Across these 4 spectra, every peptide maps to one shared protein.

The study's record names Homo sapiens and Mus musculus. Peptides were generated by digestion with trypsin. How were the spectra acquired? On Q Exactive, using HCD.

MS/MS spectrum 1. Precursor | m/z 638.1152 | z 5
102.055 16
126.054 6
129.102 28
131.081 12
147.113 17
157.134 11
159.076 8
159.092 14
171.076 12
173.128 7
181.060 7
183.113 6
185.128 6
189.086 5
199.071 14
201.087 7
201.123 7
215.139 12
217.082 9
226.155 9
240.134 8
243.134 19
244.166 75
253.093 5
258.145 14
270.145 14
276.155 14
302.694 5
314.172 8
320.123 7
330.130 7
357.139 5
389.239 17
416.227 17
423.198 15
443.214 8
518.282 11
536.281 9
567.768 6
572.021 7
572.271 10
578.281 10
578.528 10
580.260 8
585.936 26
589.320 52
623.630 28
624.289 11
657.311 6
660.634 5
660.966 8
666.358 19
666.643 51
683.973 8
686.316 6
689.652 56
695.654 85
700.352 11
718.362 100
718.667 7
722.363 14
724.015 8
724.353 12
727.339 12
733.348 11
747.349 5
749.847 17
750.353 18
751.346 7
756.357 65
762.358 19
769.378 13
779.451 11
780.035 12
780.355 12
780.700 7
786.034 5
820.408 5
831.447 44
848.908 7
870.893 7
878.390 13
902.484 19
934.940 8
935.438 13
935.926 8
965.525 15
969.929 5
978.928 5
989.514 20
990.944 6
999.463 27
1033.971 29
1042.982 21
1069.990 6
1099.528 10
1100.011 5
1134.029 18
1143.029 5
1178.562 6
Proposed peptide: KEEEGSANRRPEDQELESLSAIEAELEK
Conf.: almost certain
Next best: none close
Annotated peaks:
- 718.362: y6
- 695.654: b18(3+)
- 589.320: y5
- 666.643: b17(3+)
- 831.447: y7
- 1033.971: b18-H2O(2+)
- 129.102: y1-H2O
- 623.630: b16(3+)
- 999.463: b17(2+)
- 585.936: b15(3+)
- 1042.982: b18(2+)
- 989.514: y9
- 243.134: int(EL)
- 762.358: b20(3+)
- 902.484: y8
- 750.353: b13(2+) M+1
- 1134.029: b20-H2O(2+)
- 389.239: y3
- 416.227: y7(2+)
- 749.847: b13(2+)
- 147.113: y1
- 102.055: imm(E)
- 276.155: y2
- 199.071: int(ES-H2O)
- 258.145: b2
- 935.438: b16(2+) M+1
- 878.390: b15(2+)
- 131.081: int(SA-CO)
- 215.139: int(EL-CO)
- 518.282: y4
- 733.348: b19(3+)
- 700.352: y6-H2O
- 157.134: int(AI-CO)
- 1099.528: b19(2+)
- 217.082: int(ES)
- 240.134: b2-H2O
- 934.940: b16(2+)
- 443.214: int(IEAE)
- 159.076: int(SA)
- 314.172: int(AIE)
- 201.087: int(EA)
- 330.130: int(EAE)
- 173.128: int(SL-CO)
- 201.123: int(SL)
- 185.128: int(AI)
- 1178.562: b21(2+)
- 990.944: b17-NH3(2+)
- 183.113: int(SL-H2O)
- 189.086: int(ES-CO)
- 1143.029: b20(2+)
- 786.034: b21(3+)

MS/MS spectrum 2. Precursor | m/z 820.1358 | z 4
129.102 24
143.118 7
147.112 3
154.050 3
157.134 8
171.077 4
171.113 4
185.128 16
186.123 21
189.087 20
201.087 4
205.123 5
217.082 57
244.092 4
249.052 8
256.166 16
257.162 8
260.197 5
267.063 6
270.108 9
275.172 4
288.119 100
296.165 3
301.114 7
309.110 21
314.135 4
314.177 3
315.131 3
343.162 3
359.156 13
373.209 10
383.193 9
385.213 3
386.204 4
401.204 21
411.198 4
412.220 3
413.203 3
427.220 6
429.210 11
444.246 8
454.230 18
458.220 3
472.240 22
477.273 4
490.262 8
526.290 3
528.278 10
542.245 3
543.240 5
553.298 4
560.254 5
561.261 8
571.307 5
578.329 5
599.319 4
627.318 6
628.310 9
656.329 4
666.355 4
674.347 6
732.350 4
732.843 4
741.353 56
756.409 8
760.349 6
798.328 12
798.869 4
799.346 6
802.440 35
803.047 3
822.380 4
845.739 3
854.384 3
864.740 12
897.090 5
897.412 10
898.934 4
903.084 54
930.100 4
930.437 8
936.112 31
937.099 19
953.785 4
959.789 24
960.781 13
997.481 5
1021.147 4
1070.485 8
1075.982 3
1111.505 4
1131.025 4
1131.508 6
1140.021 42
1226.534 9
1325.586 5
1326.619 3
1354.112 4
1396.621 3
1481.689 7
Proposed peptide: SEALAVDGAGKPGAEEAQDPEGKGEQEHSQQK
Conf.: almost certain
Next best: none close
Annotated peaks:
- 288.119: b3
- 217.082: b2
- 741.353: y13(2+)
- 903.084: y26(3+)
- 1140.021: y21(2+)
- 936.112: y27(3+)
- 129.102: y1-H2O
- 959.789: y28(3+)
- 472.240: b5
- 186.123: int(GK)
- 401.204: b4
- 189.087: a2
- 454.230: b5-H2O
- 185.128: int(AL)
- 256.166: int(ALA)
- 864.740: y25(3+)
- 373.209: a4
- 628.310: y11(2+)
- 383.193: b4-H2O
- 270.108: b3-H2O
- 444.246: a5
- 1070.485: y9
- 490.262: y4
- 930.437: b28(3+) M+1
- 157.134: int(AL-CO)
- 257.162: y2-H2O
- 143.118: int(AV-CO)
- 301.114: int(DGAG)
- 1481.689: y13
- 760.349: y21(3+)
- 627.318: y5
- 1131.508: y21-NH3(2+)
- 571.307: b6
- 997.481: y29(3+)
- 553.298: b6-H2O
- 798.869: y14(2+)
- 244.092: int(QD)
- 732.843: b16-H2O(2+)
- 171.113: int(AV)
- 732.350: y13-H2O(2+)
- 1021.147: y30(3+)
- 1131.025: y21-H2O(2+)
- 930.100: b28(3+)
- 275.172: y2
- 898.934: b19(2+)
- 201.087: int(EA)
- 386.204: y3-NH3
- 1354.112: y26(2+)
- 854.384: y15-NH3(2+)
- 315.131: int(AQD)
- 412.220: int(PEGK)
- 803.047: y22(3+)
- 147.112: y1
- 343.162: int(AVDG)
- 845.739: y24(3+)

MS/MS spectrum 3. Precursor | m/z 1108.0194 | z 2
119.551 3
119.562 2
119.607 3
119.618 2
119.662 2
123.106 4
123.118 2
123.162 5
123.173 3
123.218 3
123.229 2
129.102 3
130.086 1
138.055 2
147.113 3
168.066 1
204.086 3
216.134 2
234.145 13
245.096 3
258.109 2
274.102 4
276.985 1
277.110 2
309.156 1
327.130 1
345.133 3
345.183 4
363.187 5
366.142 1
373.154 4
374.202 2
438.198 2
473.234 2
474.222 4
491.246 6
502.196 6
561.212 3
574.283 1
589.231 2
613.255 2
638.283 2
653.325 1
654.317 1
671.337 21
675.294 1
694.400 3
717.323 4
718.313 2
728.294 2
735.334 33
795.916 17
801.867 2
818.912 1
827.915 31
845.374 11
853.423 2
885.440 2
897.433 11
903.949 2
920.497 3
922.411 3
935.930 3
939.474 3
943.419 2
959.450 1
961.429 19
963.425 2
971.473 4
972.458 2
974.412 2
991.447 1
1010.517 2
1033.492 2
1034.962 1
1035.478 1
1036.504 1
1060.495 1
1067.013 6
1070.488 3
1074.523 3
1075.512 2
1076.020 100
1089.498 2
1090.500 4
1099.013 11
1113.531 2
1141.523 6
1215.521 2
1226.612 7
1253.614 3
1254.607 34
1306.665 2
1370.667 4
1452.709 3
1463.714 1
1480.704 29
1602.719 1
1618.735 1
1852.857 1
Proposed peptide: SGEATDGARPQALPEPM[Oxidation]QESK
Conf.: almost certain
Next best: none close
Annotated peaks:
- 1076.020: precursor-CH4SO(2+)
- 1254.607: b13
- 735.334: y6
- 827.915: y15(2+)
- 1480.704: b15
- 671.337: y6-CH4SO
- 961.429: y8
- 795.916: y15-CH4SO(2+)
- 234.145: y2
- 897.433: y8-CH4SO
- 1099.013: precursor-H2O(2+)
- 845.374: b9
- 1226.612: a13
- 1141.523: b12
- 491.246: y4
- 502.196: int(EPM[Oxidation]Q)
- 363.187: y3
- 474.222: y4-NH3
- 971.473: y18(2+)
- 1370.667: y12
- 274.102: b3
- 373.154: int(PM[Oxidation]Q)
- 717.323: y6-H2O
- 245.096: int(PM[Oxidation])
- 1452.709: a15
- 129.102: y1-H2O
- 1070.488: b11
- 147.113: y1
- 1074.523: y9
- 939.474: y18-CH4SO(2+)
- 561.212: b6
- 473.234: y4-H2O
- 728.294: int(PEPM[Oxidation]QE)
- 1010.517: y9-CH4SO
- 718.313: y6-NH3
- 943.419: y8-H2O
- 1306.665: y12-CH4SO
- 258.109: int(QE)
- 589.231: int(PM[Oxidation]QES)
- 638.283: y5
- 216.134: y2-H2O
- 1113.531: a12
- 327.130: b4-H2O
- 818.912: y15-H2O(2+)
- 991.447: b19(2+)
- 130.086: y1-NH3
- 1034.962: b20(2+)
- 1852.857: b18
- 574.283: y5-CH4SO

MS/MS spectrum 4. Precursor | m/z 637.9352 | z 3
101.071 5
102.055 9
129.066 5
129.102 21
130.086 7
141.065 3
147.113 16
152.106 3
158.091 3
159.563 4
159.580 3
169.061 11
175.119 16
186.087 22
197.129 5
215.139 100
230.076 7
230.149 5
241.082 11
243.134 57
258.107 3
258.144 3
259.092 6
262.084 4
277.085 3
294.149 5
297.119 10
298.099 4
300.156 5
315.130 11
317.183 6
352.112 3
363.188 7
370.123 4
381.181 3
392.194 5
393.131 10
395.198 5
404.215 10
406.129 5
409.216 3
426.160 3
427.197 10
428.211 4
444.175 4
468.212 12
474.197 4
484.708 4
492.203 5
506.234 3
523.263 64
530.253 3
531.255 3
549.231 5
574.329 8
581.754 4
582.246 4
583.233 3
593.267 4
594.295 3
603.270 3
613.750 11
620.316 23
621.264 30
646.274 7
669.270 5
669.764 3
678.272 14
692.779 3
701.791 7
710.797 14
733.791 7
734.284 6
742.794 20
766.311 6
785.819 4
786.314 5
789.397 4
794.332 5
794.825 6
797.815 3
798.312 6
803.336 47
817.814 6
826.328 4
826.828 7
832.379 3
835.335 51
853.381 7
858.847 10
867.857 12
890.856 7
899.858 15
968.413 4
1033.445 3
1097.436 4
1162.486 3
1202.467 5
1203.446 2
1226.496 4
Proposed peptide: LEGQEEEEDNRDSSM[Oxidation]K
Conf.: almost certain
Next best: none close
Annotated peaks:
- 215.139: a2
- 243.134: b2
- 835.335: y14(2+)
- 803.336: y14-CH4SO(2+)
- 186.087: int(GQ)
- 129.102: y1-H2O
- 742.794: y12(2+)
- 147.113: y1
- 899.858: y15(2+)
- 710.797: y12-CH4SO(2+)
- 678.272: y11(2+)
- 867.857: y15-CH4SO(2+)
- 468.212: y4
- 613.750: y10(2+)
- 241.082: int(EE-H2O)
- 315.130: int(EGQ)
- 404.215: y4-CH4SO
- 297.119: int(EGQ-H2O)
- 427.197: y7(2+)
- 102.055: imm(E)
- 890.856: y15-H2O(2+)
- 733.791: y12-H2O(2+)
- 646.274: y11-CH4SO(2+)
- 853.381: y7
- 826.828: y14-NH3(2+)
- 130.086: y1-NH3
- 230.076: int(DN)
- 734.284: y12-NH3(2+)
- 766.311: b13(2+)
- 259.092: int(EE)
- 317.183: y3-CH4SO
- 798.312: b7-NH3
- 300.156: b3
- 230.149: y2-CH4SO
- 395.198: y7-CH4SO(2+)
- 549.231: y9(2+)
- 669.270: b6-NH3
- 294.149: y2
- 101.071: imm(Q)
- 484.708: y8(2+)
- 1226.496: y10
- 581.754: y10-CH4SO(2+)
- 444.175: int(EGQE)
- 826.328: y14-H2O(2+)
- 968.413: y8
- 428.211: b4
- 669.764: y11-NH3(2+)
- 158.091: int(GQ-CO)
- 381.181: y3
- 258.107: int(QE)
- 583.233: y5
- 797.815: y13-H2O(2+)

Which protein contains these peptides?
Chromogranin-A (CHGA, P10645, Homo sapiens).

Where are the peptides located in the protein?
SGEATDGARPQALPEPMQESK (142-162), SEALAVDGAGKPGAEEAQDPEGKGEQEHSQQK (272-303), LEGQEEEEDNRDSSMK (358-373), KEEEGSANRRPEDQELESLSAIEAELEK (419-446).

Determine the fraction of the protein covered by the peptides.
97 of 457 residues, which is 21%.